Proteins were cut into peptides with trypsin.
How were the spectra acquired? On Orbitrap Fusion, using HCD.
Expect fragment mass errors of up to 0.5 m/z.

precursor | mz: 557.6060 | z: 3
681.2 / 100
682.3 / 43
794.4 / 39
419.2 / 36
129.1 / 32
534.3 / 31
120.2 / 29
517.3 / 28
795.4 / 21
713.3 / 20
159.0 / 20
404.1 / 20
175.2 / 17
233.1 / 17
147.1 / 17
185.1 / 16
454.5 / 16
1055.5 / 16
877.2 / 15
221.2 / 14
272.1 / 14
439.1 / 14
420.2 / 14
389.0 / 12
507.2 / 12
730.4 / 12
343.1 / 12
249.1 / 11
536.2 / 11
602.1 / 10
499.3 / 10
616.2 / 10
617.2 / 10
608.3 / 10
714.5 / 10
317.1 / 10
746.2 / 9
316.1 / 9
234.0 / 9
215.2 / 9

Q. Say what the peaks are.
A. [(147.1, "y1+ +K"), (419.2, "y4+ +SGQ"), (534.3, "y5+ +D"), (681.2, "y6+ +F"), (794.4, "y7+ +L"), (1055.5, "y9+ +NF"), (175.2, "b2+ +SS"), (404.1, "b4+ +ND"), (517.3, "b5+ +L"), (616.2, "b6+ +V"), (730.4, "b7+ +N"), (439.1, "b8++ +F"), (129.1, "y1-H2O+"), (272.1, "b3-NH3+"), (499.3, "b5-H2O+"), (713.3, "b7-NH3+"), (120.2, "F immonium"), (420.2, "y4+ isotope"), (682.3, "y6+ isotope"), (795.4, "y7+ isotope")]

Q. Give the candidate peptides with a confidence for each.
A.
1. SSNDLVNFLFDSGQK (confidence 99%)